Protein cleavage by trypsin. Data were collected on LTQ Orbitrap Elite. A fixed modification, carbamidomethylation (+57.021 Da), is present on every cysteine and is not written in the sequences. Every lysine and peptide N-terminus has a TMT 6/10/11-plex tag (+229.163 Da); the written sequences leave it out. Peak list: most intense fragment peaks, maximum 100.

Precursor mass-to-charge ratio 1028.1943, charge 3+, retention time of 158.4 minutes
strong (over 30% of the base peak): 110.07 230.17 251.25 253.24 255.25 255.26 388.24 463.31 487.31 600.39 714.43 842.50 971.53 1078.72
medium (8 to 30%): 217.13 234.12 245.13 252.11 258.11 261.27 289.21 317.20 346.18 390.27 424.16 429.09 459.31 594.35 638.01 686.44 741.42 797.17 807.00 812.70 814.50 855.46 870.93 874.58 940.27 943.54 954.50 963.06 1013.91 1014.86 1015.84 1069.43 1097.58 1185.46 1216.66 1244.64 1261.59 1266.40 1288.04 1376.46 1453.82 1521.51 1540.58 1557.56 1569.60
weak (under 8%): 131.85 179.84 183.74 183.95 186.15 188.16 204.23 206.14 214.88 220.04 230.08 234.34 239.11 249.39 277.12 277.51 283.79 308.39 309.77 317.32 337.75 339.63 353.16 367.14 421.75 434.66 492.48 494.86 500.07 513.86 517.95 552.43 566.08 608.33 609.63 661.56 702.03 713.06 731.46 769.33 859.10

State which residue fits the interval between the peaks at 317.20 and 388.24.
The gap is 71.04, which matches alanine (A), residue mass 71.04.

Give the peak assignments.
{"110.07": "immonium H", "230.17": "whole tag", "289.21": "a1", "317.20": "b1", "346.18": "internal PFT", "353.16": "internal THN", "367.14": "internal HND", "388.24": "b2", "424.16": "internal HNDG", "459.31": "a3", "463.31": "y2", "487.31": "b3", "594.35": "y3", "600.39": "b4", "686.44": "a5", "714.43": "b5", "741.42": "y4", "814.50": "a6", "842.50": "b6", "855.46": "y5", "943.54": "a7", "954.50": "b7-NH3", "971.53": "b7", "1097.58": "y7", "1244.64": "y8"}

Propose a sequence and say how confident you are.
SAVLNQEPFTHNDGVFELNFMSK
Chance of being right: 99%

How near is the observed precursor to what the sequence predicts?
Compared with the calculated m/z (1028.1951), the error amounts to -0.8 ppm.

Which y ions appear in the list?
y2, y3, y4, y5, y7 and y8.

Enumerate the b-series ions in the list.
b1, b2, b3, b4, b5, b6 and b7.

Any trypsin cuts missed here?
Missed sites: 0.